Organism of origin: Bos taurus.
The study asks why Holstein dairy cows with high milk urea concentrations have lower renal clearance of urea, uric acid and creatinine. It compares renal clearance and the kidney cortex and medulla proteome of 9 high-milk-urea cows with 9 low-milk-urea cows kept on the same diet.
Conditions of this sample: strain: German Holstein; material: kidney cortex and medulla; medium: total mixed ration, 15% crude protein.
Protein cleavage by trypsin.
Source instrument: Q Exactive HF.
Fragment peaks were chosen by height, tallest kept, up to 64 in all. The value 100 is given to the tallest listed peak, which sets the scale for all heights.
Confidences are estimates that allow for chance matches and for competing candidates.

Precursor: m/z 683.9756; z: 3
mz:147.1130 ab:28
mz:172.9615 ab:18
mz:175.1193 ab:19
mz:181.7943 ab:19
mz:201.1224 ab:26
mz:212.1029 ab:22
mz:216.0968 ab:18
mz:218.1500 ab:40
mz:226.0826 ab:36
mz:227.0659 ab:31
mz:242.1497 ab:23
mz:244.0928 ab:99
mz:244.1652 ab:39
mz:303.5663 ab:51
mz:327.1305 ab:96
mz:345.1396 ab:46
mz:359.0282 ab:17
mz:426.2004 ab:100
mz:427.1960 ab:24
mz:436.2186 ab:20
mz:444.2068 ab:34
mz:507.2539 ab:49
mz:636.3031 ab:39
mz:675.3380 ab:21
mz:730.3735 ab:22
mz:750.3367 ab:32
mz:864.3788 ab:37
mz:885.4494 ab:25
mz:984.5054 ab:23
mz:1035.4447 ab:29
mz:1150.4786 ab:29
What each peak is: 147.1130 [y1 +K] | 218.1500 [y2 +A] | 436.2186 [y3 +W[Dioxidation]] | 507.2539 [y4 +A] | 636.3031 [y5 +E] | 750.3367 [y6 +N] | 864.3788 [y7 +N] | 1035.4447 [y9 +GN] | 1150.4786 [y10 +D] | 244.0928 [b2 +DQ] | 345.1396 [b3 +T] | 444.2068 [b4 +V] | 201.1224 [y2-NH3] | 226.0826 [b2-H2O] | 227.0659 [b2-NH3] | 327.1305 [b3-H2O] | 426.2004 [b4-H2O] | 216.0968 [a2] | 242.1497 [internal IQ]
ID: DQTVIQNTDGNNNEAW[Dioxidation]AK
Probability: 90%
Modifications: dioxidation on W16
Formula: C83H128N26O35
Calculated monoisotopic mass: 2048.9035 Da
Precursor error: +0.7 ppm
Cleavages seen: 12 of 17
Source protein: Serotransferrin (TF, Q29443)
Residues: 561-578
Species: Bos taurus
Measured neutral mass: 2048.905 Da